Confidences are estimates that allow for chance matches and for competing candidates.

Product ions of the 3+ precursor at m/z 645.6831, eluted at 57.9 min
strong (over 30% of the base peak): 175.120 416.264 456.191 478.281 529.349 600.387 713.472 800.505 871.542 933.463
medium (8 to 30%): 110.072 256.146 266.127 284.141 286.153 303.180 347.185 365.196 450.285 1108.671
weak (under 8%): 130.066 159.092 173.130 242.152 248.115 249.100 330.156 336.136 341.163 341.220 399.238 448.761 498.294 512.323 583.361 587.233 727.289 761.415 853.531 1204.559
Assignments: 175.120: y1 | 303.180: y2 | 416.264: y3 | 529.349: y4 | 600.387: y5 | 713.472: y6 | 800.505: y7 | 871.542: y8 | 266.127: b2 | 365.196: b3 | 478.281: b4 | 761.415: b6 | 933.463: b8 | 286.153: y2-NH3 | 399.238: y3-NH3 | 512.323: y4-NH3 | 583.361: y5-NH3 | 853.531: y8-H2O | 248.115: b2-H2O | 249.100: b2-NH3 | 347.185: b3-H2O | 1204.559: b11-H2O | 450.285: a4 | 242.152: int. LQ | 256.146: int. PW-CO | 284.141: int. PW | 341.163: int. PWG | 341.220: int. QVI | 456.191: int. PWGD | 587.233: int. PWGDM | 110.072: imm H | 159.092: imm W
Peptide: HQVIPWGDMASLALLQR, 99%
Calculated monoisotopic mass: 1934.0196 Da
Explained intensity: 94%
From protein: Vacuolar protein sorting-associated protein 29 (VPS29, Q9UBQ0)
Organism: Homo sapiens
Measured neutral mass: 1934.027 Da
Order not shown by the fragments: H1-Q2, P5-W6, G7-D8

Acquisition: This one is from Homo sapiens. The experiment used HCD for fragmentation.